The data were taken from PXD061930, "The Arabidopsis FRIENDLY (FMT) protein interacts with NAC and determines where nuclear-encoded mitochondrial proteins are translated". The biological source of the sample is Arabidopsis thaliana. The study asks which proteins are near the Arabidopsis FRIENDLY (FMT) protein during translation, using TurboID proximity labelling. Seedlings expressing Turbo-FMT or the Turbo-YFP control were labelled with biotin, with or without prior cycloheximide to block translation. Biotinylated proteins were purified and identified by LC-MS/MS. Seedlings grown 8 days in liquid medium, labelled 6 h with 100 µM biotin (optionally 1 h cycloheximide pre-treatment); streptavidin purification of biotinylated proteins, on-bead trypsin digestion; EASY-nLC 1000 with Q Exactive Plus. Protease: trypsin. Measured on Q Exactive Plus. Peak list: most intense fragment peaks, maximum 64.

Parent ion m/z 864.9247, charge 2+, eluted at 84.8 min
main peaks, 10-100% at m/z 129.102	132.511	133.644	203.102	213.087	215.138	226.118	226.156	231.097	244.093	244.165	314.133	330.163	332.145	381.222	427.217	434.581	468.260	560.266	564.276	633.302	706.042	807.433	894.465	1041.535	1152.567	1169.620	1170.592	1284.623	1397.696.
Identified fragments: y1-18 at 129.102, a2 at 203.102, b2-18 at 213.087, internal TL at 215.138, y2-18 at 226.156, b2 at 231.097, internal DQ at 244.093, y2 at 244.165, b3-18 at 314.133, internal TLD at 330.163, b3 at 332.145, y3 at 381.222, b4-18 at 427.217, y4 at 468.260, internal PELSH at 564.276, y7 at 807.433, y8 at 894.465, y9 at 1041.535, y10-17 at 1152.567, y11 at 1284.623, y12 at 1397.696
Peptide matches:
1. TETLDQFSPELSHPK, 99%
Molecular formula: C76H117N19O27; Theoretical neutral mass: 1727.8366 Da; Mass error: -1.0 ppm; Intensity explained: 85%; Backbone bonds with an ion: 9 of 14; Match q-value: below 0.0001; Neutral mass: 1727.835 Da; Order taken from the database: T1-E2, D5-Q6, P9-L11, P14-K15